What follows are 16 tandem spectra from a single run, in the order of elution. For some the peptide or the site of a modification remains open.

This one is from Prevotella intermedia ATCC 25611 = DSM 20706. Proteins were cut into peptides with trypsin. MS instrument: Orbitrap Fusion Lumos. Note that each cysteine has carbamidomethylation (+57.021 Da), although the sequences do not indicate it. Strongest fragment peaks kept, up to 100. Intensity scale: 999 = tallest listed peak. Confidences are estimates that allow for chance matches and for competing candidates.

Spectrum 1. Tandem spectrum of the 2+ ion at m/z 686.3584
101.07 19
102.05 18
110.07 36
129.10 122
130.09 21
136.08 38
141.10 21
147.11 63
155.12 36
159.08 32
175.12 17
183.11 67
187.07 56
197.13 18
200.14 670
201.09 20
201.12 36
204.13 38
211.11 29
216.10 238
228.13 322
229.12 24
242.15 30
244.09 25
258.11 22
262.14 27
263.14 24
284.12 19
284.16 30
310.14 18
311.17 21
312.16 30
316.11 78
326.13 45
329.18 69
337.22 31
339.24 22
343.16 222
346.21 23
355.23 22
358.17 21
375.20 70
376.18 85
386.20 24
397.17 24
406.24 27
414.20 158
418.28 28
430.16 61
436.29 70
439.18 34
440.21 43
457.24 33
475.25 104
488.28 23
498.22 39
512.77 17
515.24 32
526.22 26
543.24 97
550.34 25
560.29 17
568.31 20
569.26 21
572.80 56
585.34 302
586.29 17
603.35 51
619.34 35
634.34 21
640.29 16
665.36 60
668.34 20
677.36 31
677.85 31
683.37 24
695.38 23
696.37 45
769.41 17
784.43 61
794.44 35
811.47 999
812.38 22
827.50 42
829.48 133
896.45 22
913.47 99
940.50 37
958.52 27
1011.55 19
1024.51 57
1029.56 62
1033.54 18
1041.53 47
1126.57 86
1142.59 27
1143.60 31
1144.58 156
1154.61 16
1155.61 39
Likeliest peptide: NIDAEP(ox)IKVNDK
Confidence: moderate
Other candidates: none in contention
Peak annotations: imm(E) at 102.05, y1-H2O at 129.10, y1-NH3 at 130.09, y1 at 147.11, internal DA-CO at 159.08, internal DA at 187.07, a2 at 200.14, internal AE at 201.09, internal ID-CO at 201.12, b2-NH3 at 211.11, b2 at 228.13, internal ID at 229.12, y2 at 262.14, internal DAE at 316.11, b3-NH3 at 326.13, b3 at 343.16, internal P(ox)IK at 355.23, y3-H2O at 358.17, y3 at 376.18, a4 at 386.20, b4-NH3 at 397.17, y7-H2O(2+) at 406.24, b4 at 414.20, y4-H2O at 457.24, y4 at 475.25, a5 at 515.24, b5-NH3 at 526.22, b5 at 543.24, y10(2+) at 572.80, y5-H2O at 585.34, y5 at 603.35, prec-H2O(2+) at 677.36, prec-NH3(2+) at 677.85, internal P(ox)IKVND at 683.37, y7-H2O at 811.47, y7 at 829.48, y8-H2O at 940.50, y8 at 958.52, y9-H2O at 1011.55, y9 at 1029.56, y10-H2O at 1126.57, y10 at 1144.58

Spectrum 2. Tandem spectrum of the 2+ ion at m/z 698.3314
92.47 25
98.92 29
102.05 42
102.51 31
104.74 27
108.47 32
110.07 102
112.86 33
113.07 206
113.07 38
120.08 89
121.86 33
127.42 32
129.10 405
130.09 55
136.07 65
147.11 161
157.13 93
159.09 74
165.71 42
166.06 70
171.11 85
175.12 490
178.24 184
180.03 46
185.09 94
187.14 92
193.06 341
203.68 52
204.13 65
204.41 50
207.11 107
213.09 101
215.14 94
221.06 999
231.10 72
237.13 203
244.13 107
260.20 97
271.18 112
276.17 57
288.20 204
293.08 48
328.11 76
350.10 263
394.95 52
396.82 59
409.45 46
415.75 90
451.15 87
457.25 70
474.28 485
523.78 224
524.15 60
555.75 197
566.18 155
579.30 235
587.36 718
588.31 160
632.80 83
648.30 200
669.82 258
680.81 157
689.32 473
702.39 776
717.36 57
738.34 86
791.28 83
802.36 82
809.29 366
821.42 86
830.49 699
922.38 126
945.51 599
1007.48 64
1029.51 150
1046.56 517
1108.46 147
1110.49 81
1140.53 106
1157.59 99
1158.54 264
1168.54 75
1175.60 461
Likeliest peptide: GM(diox)ETDKDIWIR
Confidence: strong
Other candidates: none in contention
Molecular formula: C59H94N16O21S
Peak annotations: imm(E) at 102.05, imm(W) at 159.09, y1 at 175.12, a2 at 193.06, internal ET-H2O at 213.09, b2 at 221.06, internal ET at 231.10, internal DK at 244.13, y2-NH3 at 271.18, y2 at 288.20, internal M(diox)E at 293.08, b3 at 350.10, y6(2+) at 415.75, b4 at 451.15, y3-NH3 at 457.25, y3 at 474.28, y8(2+) at 523.78, b5 at 566.18, y9-H2O(2+) at 579.30, y4 at 587.36, y9(2+) at 588.31, y10(2+) at 669.82, prec-H2O(2+) at 689.32, y5 at 702.39, b7-H2O at 791.28, b7 at 809.29, y6 at 830.49, b8 at 922.38, y7 at 945.51, y8 at 1046.56, b9 at 1108.46, y9-H2O at 1157.59, y9 at 1175.60

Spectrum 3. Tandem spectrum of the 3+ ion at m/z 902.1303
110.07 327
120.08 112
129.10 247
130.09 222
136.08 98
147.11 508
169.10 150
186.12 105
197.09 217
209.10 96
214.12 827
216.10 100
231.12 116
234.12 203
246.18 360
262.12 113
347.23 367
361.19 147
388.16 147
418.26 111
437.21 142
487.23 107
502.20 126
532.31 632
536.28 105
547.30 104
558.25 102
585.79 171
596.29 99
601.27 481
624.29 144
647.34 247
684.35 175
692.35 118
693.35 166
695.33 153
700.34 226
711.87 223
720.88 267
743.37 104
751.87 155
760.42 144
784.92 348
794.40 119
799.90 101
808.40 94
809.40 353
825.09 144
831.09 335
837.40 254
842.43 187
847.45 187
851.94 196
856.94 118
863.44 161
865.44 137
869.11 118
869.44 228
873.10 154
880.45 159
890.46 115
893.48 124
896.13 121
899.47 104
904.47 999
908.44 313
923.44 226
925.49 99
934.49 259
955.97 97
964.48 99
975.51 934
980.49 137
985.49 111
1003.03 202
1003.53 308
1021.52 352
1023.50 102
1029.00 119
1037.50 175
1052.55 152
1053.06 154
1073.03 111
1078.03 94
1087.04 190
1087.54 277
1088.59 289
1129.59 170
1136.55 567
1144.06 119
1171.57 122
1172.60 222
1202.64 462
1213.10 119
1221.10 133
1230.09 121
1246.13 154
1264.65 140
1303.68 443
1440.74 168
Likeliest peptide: VNFSH(ox)VHAIDKHTNLAGSIDNATVK
Confidence: moderate
Other candidates: none in contention
Peak annotations: imm(H) at 110.07, imm(F) at 120.08, y1-H2O at 129.10, y1-NH3 at 130.09, y1 at 147.11, a2 at 186.12, b2-NH3 at 197.09, internal HA at 209.10, b2 at 214.12, internal TN at 216.10, internal NF-CO at 234.12, y2 at 246.18, internal NF at 262.12, y3 at 347.23, b3 at 361.19, internal FSH(ox) at 388.16, y4 at 418.26, internal HAID at 437.21, internal FSH(ox)V at 487.23, internal NFSH(ox) at 502.20, y5 at 532.31, y11-NH3(2+) at 536.28, b5 at 601.27, y6 at 647.34, b12-H2O(2+) at 692.35, b6 at 700.34, y14-H2O(2+) at 711.87, y14(2+) at 720.88, b13-NH3(2+) at 743.37, b13(2+) at 751.87, y7 at 760.42, y15(2+) at 784.92, b14-H2O(2+) at 799.90, a7 at 809.40, y23(3+) at 831.09, b7 at 837.40, y16(2+) at 842.43, y8 at 847.45, b15(2+) at 865.44, y24(3+) at 869.11, y24(3+) iso1 at 869.44, a8 at 880.45, y17-NH3(2+) at 890.46, prec-H2O(3+) at 896.13, y9 at 904.47, b8 at 908.44, y18-H2O(2+) at 925.49, y18(2+) at 934.49, b18-NH3(2+) at 964.48, y10 at 975.51, y19(2+) at 1003.03, y19(2+) iso1 at 1003.53, b9 at 1021.52, y20(2+) at 1052.55, b20-H2O(2+) at 1078.03, b20(2+) at 1087.04, b20(2+) iso1 at 1087.54, y11 at 1088.59, b10 at 1136.55, b21(2+) at 1144.06, y22(2+) at 1172.60, y12 at 1202.64, b23-H2O(2+) at 1221.10, b23(2+) at 1230.09, y23(2+) at 1246.13, b11 at 1264.65, y13 at 1303.68, y14 at 1440.74

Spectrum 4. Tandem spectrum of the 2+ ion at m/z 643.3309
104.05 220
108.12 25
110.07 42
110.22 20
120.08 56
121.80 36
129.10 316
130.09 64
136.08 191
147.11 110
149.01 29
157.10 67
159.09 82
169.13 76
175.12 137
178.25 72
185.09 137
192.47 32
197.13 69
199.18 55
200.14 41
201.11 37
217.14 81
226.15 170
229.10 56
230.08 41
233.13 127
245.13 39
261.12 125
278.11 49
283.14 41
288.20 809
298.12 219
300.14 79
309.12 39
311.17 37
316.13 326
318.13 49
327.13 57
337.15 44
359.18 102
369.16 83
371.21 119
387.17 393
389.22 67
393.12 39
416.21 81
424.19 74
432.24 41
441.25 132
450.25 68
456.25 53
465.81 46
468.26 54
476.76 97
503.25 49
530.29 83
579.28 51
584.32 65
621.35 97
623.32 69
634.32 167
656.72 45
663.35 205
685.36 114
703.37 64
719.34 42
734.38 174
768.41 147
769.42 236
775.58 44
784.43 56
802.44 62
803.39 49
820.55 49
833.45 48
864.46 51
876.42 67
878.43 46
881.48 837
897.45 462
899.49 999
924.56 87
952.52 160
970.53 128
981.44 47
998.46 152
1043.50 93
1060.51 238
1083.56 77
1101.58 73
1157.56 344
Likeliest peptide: no peptide assigned

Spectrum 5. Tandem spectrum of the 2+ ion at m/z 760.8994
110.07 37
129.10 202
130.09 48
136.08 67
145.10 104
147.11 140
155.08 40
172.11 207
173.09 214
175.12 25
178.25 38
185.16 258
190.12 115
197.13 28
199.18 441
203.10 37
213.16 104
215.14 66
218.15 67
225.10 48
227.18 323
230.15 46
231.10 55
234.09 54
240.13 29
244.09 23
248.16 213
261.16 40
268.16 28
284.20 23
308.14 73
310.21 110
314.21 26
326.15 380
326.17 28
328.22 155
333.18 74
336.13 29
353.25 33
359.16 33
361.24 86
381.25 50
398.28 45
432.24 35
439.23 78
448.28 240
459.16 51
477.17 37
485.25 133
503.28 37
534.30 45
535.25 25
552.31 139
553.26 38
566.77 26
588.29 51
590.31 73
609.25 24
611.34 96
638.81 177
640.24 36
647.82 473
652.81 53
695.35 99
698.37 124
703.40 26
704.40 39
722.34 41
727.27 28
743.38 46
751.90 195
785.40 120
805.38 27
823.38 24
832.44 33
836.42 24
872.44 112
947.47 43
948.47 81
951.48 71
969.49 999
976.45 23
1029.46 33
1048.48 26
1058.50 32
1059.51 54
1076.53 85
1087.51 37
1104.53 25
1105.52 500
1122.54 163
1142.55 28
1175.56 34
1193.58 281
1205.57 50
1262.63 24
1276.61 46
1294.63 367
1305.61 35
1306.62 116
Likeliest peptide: LLTAH(ox)PSSSYSLTK
Confidence: strong
Other candidates: none in contention
Molecular formula: C67H109N17O23
Peak annotations: imm(H) at 110.07, y1-H2O at 129.10, y1-NH3 at 130.09, imm(Y) at 136.08, internal TA-CO at 145.10, y1 at 147.11, internal TA-H2O at 155.08, internal TA at 173.09, internal LT-H2O at 197.13, a2 at 199.18, internal LT at 215.14, internal AH(ox) at 225.10, b2 at 227.18, y2-H2O at 230.15, y2 at 248.16, internal TAH(ox)-H2O at 308.14, b3-H2O at 310.21, internal TAH(ox) at 326.15, b3 at 328.22, internal PSSS at 359.16, y3 at 361.24, b4-H2O at 381.25, internal LTAH(ox) at 439.23, y4 at 448.28, y9(2+) at 485.25, b5-H2O at 534.30, b5 at 552.31, y10-NH3(2+) at 553.26, y11-H2O(2+) at 588.29, internal PSSSYS at 609.25, y5 at 611.34, y12-H2O(2+) at 638.81, y12(2+) at 647.82, y13-H2O(2+) at 695.35, y6 at 698.37, prec-H2O(2+) at 751.90, y7 at 785.40, y8 at 872.44, y9-H2O at 951.48, y9 at 969.49, y10-H2O at 1104.53, y10-NH3 at 1105.52, y10 at 1122.54, b11-H2O at 1142.55, y11-H2O at 1175.56, y11 at 1193.58, y12-H2O at 1276.61, y12 at 1294.63

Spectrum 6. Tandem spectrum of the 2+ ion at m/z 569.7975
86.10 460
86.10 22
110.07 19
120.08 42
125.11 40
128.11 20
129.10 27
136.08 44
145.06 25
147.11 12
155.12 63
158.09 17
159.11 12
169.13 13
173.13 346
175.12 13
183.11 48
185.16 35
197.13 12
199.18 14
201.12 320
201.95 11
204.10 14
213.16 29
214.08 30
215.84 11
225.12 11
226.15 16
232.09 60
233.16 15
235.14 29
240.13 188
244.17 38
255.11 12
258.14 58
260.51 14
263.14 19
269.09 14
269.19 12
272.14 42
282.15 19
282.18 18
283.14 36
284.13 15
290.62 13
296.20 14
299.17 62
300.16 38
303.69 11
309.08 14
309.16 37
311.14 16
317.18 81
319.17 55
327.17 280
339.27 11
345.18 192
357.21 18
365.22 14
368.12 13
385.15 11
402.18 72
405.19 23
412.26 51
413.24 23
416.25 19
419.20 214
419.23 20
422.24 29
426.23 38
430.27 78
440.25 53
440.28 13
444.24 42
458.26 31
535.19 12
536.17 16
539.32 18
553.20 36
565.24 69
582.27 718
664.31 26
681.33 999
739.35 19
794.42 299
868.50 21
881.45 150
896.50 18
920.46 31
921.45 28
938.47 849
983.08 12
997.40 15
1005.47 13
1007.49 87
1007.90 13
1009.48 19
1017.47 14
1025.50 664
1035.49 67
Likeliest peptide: LSGSIVYFD(-h2o)R
Confidence: strong
Other candidates: none in contention
Molecular formula: C53H79N13O15
Peak annotations: imm(L/I) at 86.10, imm(F) at 120.08, imm(Y) at 136.08, internal SG at 145.06, y1-NH3 at 158.09, a2 at 173.13, y1 at 175.12, b2-H2O at 183.11, internal IV-CO at 185.16, b2 at 201.12, internal IV at 213.16, internal SGS-H2O at 214.08, internal SGS at 232.09, internal VY-CO at 235.14, b3-H2O at 240.13, y2-NH3 at 255.11, b3 at 258.14, internal VY at 263.14, y2 at 272.14, internal YF-CO at 283.14, internal YF at 311.14, a4 at 317.18, b4-H2O at 327.17, b4 at 345.18, internal GSIV at 357.21, y3-NH3 at 402.18, y3 at 419.20, a5 at 430.27, b5-H2O at 440.25, b5 at 458.26, b6-H2O at 539.32, y4-NH3 at 565.24, y4 at 582.27, y5-NH3 at 664.31, y5 at 681.33, y6 at 794.42, y7 at 881.45, y8-H2O at 920.46, y8-NH3 at 921.45, y8 at 938.47, y9-H2O at 1007.49, y9 at 1025.50

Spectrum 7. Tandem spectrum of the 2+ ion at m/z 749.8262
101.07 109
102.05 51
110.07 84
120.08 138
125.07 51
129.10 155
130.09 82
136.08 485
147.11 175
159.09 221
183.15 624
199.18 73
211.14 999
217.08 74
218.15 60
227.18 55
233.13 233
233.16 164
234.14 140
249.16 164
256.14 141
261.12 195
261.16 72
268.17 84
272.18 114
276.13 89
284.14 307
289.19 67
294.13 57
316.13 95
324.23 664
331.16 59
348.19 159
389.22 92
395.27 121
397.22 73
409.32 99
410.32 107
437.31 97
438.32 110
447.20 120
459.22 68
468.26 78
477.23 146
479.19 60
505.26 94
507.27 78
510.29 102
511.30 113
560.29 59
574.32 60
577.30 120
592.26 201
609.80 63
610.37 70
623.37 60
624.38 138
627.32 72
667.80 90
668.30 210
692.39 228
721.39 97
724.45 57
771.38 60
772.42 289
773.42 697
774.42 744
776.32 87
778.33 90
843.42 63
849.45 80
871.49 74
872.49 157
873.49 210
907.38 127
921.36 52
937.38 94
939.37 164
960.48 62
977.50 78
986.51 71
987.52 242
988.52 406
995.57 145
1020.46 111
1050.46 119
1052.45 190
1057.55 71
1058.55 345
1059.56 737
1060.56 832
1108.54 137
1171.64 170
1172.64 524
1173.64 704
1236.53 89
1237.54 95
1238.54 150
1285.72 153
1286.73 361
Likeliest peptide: YPWIEW(diox)DENSK
Confidence: weak
Other candidates: none in contention
Peak annotations: imm(E) at 102.05, y1-H2O at 129.10, y1-NH3 at 130.09, imm(Y) at 136.08, y1 at 147.11, imm(W) at 159.09, a2 at 233.13, y2 at 234.14, b2 at 261.12, y3-NH3 at 331.16, y3 at 348.19, b3 at 447.20, y4-H2O at 459.22, y4 at 477.23, b4 at 560.29, y5 at 592.26, y10(2+) at 668.30, y7-H2O at 921.36, y7 at 939.37, y8 at 1052.45, y9 at 1238.54

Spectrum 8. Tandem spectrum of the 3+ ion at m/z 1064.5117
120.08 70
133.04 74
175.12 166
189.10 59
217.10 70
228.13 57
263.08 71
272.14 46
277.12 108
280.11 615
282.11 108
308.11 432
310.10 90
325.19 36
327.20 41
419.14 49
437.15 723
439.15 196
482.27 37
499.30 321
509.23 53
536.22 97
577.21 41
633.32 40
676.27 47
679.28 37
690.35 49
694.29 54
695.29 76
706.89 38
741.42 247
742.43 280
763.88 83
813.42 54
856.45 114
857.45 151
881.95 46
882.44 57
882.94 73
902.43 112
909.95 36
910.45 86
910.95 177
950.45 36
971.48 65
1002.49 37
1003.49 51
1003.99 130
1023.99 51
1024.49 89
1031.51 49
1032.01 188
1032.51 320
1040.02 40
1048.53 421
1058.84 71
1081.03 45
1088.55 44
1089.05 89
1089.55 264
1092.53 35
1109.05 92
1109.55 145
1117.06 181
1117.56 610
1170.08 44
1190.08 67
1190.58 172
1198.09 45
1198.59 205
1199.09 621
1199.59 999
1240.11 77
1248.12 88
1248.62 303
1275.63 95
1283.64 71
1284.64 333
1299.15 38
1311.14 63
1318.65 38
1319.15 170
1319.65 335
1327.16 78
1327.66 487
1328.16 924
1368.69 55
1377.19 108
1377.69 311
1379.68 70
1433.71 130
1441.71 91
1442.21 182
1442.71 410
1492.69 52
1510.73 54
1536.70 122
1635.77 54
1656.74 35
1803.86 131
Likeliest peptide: not identified

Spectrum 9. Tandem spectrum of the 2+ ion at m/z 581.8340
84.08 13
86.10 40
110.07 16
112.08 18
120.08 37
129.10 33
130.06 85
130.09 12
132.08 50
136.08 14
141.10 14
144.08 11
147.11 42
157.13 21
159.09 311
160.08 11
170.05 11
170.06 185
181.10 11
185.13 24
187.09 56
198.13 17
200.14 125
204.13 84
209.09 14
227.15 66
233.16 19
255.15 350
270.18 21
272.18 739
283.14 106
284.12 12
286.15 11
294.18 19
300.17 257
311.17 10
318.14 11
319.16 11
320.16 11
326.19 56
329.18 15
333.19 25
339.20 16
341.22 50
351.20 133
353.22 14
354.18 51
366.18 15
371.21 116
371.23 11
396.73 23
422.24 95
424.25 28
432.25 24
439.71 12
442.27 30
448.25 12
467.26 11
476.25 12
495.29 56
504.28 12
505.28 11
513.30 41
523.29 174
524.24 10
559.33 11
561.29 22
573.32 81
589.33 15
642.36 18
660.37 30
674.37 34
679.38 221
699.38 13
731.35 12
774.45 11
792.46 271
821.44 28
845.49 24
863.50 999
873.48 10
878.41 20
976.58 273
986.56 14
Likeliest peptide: WLALK(fo)TAFGK
Confidence: strong
Other candidates: none in contention
Molecular formula: C57H87N13O13
Peak annotations: imm(K-NH3) at 84.08, imm(L/I) at 86.10, imm(F) at 120.08, y1-H2O at 129.10, y1-NH3 at 130.09, y1 at 147.11, internal LA-CO at 157.13, imm(W) at 159.09, internal LA at 185.13, y2 at 204.13, internal LK(fo) at 270.18, a2 at 272.18, b2 at 300.17, internal K(fo)TA-H2O at 311.17, internal TAF at 320.16, internal K(fo)TA at 329.18, y3-H2O at 333.19, internal ALK(fo) at 341.22, y3 at 351.20, internal LK(fo)T-H2O at 353.22, b3 at 371.21, internal LK(fo)T at 371.23, y7(2+) at 396.73, y4 at 422.24, y8(2+) at 432.25, internal ALK(fo)T at 442.27, internal K(fo)TAF at 476.25, y5-H2O at 505.28, y5 at 523.29, prec-NH3(2+) at 573.32, y6 at 679.38, y7-H2O at 774.45, y7 at 792.46, y8-H2O at 845.49, y8 at 863.50, y9 at 976.58

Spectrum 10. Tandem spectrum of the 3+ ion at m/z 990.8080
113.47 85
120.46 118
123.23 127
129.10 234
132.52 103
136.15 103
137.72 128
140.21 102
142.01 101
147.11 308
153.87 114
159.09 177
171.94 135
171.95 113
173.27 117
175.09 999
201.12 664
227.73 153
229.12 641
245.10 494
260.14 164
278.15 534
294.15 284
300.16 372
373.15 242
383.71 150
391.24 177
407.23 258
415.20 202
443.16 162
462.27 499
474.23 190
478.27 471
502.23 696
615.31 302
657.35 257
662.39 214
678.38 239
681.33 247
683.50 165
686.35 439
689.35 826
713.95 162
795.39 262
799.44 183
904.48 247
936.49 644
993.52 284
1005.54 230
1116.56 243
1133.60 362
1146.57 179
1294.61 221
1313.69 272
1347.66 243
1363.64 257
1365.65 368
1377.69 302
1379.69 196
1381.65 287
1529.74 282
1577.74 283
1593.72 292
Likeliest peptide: DLAW(diox)IALHGPMGSPDPM(ox)QTNQSIAIMK
Confidence: weak
Other candidates: DLAWIALHGPM(diox)GSPDPM(ox)QTNQSIAIMK (very weak); DLAW(diox)IALHGPMGSPDP(ox)MQTNQSIAIMK (very weak)
The doubt is over which residue is modified.
Peak annotations (top candidate): y1-H2O at 129.10, y1 at 147.11, imm(W) at 159.09, a2 at 201.12, b2 at 229.12, y2-H2O at 260.14, y2 at 278.15, b3 at 300.16, internal PM(ox)Q at 373.15, y3 at 391.24, y4 at 462.27, internal AW(diox)IA at 474.23, y12-CH4SO(2+) at 657.35, y6 at 662.39, y12(2+) at 689.35, y14(2+) at 795.39, y8 at 904.48, y9 at 1005.54, y10 at 1133.60, b12 at 1294.61, y12-CH4SO at 1313.69, b13-H2O at 1363.64, y12 at 1377.69, b13 at 1381.65, b15 at 1593.72

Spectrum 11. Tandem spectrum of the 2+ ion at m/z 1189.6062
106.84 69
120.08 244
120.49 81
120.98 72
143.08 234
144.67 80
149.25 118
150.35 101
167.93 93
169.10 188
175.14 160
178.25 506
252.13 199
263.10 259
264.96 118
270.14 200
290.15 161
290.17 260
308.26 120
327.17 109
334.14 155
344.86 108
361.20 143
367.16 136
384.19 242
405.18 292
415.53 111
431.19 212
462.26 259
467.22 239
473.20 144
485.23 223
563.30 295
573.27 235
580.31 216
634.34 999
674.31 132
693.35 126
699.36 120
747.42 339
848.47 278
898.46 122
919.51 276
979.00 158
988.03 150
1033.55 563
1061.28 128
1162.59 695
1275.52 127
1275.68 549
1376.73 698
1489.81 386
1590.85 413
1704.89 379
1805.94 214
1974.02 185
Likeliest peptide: no confident match

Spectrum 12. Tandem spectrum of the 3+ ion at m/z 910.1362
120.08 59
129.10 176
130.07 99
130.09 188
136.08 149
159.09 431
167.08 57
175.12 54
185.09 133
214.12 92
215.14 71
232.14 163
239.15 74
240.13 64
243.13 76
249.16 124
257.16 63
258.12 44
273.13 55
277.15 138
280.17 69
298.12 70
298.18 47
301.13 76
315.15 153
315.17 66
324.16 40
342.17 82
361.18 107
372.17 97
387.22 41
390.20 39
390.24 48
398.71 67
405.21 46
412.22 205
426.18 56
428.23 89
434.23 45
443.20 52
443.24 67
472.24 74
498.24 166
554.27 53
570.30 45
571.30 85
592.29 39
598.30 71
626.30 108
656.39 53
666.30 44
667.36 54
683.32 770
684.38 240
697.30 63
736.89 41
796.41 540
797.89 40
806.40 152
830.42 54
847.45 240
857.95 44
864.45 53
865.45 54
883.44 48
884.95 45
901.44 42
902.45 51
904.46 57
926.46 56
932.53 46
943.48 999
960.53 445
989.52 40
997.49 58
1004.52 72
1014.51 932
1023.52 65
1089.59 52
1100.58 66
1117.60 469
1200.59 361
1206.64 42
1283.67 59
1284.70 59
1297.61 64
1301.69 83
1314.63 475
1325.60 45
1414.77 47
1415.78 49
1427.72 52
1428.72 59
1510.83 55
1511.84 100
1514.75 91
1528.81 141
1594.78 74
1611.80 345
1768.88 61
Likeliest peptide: none found

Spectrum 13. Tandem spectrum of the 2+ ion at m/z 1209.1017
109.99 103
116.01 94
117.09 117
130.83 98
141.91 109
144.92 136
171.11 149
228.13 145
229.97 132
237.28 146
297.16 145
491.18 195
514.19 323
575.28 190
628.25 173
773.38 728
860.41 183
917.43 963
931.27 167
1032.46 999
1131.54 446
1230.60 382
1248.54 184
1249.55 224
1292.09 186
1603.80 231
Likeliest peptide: GIGSINAGGSPLYVVDGSPFD(-h2o)GDIK
Confidence: very weak
Other candidates: GIGSINAGGSPLYVVDGSPFDGD(-h2o)IK (very weak)
The doubt is over which residue is modified.
Peak annotations (top candidate): b2 at 171.11, b3 at 228.13, b4-H2O at 297.16, internal PFD(-h2o)GD at 514.19, y7 at 773.38, y8 at 860.41, y9 at 917.43, y10 at 1032.46, y11 at 1131.54, y12 at 1230.60, y15 at 1603.80

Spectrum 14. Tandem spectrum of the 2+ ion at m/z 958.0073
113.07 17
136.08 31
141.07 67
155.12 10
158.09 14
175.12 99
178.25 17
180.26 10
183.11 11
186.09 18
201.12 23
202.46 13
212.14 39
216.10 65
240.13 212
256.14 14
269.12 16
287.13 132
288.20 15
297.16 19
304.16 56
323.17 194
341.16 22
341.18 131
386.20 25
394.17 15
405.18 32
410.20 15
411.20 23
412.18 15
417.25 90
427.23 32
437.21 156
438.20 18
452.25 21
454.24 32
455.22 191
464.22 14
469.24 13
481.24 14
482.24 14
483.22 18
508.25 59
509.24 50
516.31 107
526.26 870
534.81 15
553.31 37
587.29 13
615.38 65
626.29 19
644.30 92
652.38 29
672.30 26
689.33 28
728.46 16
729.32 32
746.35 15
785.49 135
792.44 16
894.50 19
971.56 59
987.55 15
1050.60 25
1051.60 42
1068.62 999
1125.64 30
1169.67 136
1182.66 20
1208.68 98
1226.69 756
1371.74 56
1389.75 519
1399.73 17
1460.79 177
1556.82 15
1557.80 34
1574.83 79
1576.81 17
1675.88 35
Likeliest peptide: (+26)-GGVTNAYGTPWGLVVLER
Confidence: moderate
Other candidates: none in contention
Peak annotations: a2 at 113.07, imm(Y) at 136.08, b2 at 141.07, y1-NH3 at 158.09, y1 at 175.12, internal VT-H2O at 183.11, internal NA at 186.09, internal VT at 201.12, a3 at 212.14, internal TN at 216.10, b3 at 240.13, y2-NH3 at 287.13, y2 at 304.16, b4-H2O at 323.17, internal PWG at 341.16, b4 at 341.18, internal VTNA at 386.20, y3 at 417.25, a5 at 427.23, b5-H2O at 437.21, b5-NH3 at 438.20, internal PWGL at 454.24, b5 at 455.22, b6-H2O at 508.25, b6-NH3 at 509.24, y4 at 516.31, b6 at 526.26, y9(2+) at 534.81, internal PWGLV at 553.31, y5 at 615.38, internal PWGLVV at 652.38, b7-NH3 at 672.30, b7 at 689.33, y6 at 728.46, b8-NH3 at 729.32, b8 at 746.35, y7 at 785.49, y8 at 971.56, y9-H2O at 1050.60, y9-NH3 at 1051.60, y9 at 1068.62, y10 at 1169.67, y11-H2O at 1208.68, y11 at 1226.69, y12-H2O at 1371.74, y12 at 1389.75, y13 at 1460.79, y14-H2O at 1556.82, y14-NH3 at 1557.80, y14 at 1574.83, y15 at 1675.88

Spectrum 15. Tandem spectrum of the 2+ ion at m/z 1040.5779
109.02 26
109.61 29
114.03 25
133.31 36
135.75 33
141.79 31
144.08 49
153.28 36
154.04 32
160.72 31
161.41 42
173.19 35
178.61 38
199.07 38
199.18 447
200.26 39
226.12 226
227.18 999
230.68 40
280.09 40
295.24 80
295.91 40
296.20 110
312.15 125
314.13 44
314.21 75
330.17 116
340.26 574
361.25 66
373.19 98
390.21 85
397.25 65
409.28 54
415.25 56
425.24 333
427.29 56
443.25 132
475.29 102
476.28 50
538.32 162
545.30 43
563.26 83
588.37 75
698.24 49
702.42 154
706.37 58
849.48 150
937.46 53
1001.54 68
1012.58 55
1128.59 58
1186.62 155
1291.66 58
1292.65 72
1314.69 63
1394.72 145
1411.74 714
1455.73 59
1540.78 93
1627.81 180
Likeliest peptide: LILLSEPQFW(kyn)FNLNTLK
Confidence: strong
Other candidates: none in contention
Molecular formula: C100H154N22O26
Peak annotations: a2 at 199.18, internal PQ at 226.12, b2 at 227.18, internal LLS-H2O at 296.20, internal LSE-H2O at 312.15, internal SEP at 314.13, internal LLS at 314.21, internal LSE at 330.17, b3 at 340.26, y3 at 361.25, internal PQF at 373.19, internal ILLS at 427.29, internal LLSE at 443.25, y4 at 475.29, internal PQFW(kyn) at 563.26, y5 at 588.37, y6 at 702.42, y11(2+) at 706.37, y7 at 849.48, y9 at 1186.62, y10 at 1314.69, y11-NH3 at 1394.72, y11 at 1411.74, y12 at 1540.78, y13 at 1627.81

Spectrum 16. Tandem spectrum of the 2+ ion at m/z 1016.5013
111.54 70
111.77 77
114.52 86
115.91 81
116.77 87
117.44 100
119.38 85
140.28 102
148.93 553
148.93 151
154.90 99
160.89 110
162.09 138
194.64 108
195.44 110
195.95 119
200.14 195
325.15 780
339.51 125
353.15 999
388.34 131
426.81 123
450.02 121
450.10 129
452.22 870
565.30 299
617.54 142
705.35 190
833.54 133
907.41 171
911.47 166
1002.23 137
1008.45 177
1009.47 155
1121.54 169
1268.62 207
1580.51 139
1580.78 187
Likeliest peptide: (+26)-YYVLAQFLTSDNQTTNK
Confidence: strong
Other candidates: none in contention
Peak annotations: a1 at 162.09, a2 at 325.15, b2 at 353.15, b3 at 452.22, b4 at 565.30, y6 at 705.35, y8 at 907.41, b7 at 911.47, y9 at 1008.45, y10 at 1121.54, y11 at 1268.62, y14 at 1580.78